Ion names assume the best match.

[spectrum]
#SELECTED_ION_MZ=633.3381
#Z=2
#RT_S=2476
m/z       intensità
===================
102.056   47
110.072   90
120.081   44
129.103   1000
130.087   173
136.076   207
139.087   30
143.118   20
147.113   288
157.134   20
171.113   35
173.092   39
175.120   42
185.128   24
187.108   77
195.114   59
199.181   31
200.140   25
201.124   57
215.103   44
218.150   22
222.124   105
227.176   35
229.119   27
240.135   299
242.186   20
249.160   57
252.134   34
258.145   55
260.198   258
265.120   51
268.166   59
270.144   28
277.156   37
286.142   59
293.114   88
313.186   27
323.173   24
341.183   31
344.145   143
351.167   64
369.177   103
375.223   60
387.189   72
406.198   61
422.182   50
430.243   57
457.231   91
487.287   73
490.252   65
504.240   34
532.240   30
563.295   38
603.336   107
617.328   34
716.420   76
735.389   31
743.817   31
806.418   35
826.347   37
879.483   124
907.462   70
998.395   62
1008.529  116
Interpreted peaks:
m/z 147.11: y1
m/z 260.20: y2
m/z 375.22: y3
m/z 490.25: y4
m/z 603.34: y5
m/z 716.42: y6
m/z 879.48: y7
m/z 1008.53: y8
m/z 258.15: b2
m/z 387.19: b3
m/z 129.10: y1-H2O
m/z 130.09: y1-NH3
m/z 242.19: y2-H2O
m/z 240.14: b2-H2O
m/z 369.18: b3-H2O
m/z 532.24: b4-H2O
m/z 102.06: a1
m/z 344.15: internal LDD
m/z 406.20: internal EYL
m/z 457.23: internal LLDD
m/z 136.08: imm(Y)
Match: EKEYLLDDIK 0.99
Modified residues: none | Backbone bonds with an ion: 8 of 9 | Observed mass: 1264.662 Da | Order not fixed by the main ion series: E1-K2

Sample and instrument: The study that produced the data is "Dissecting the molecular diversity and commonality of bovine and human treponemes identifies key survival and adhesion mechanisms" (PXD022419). Experimental condition: material: cell pellet. Protein digestion was performed with trypsin. Data acquired on Q Exactive.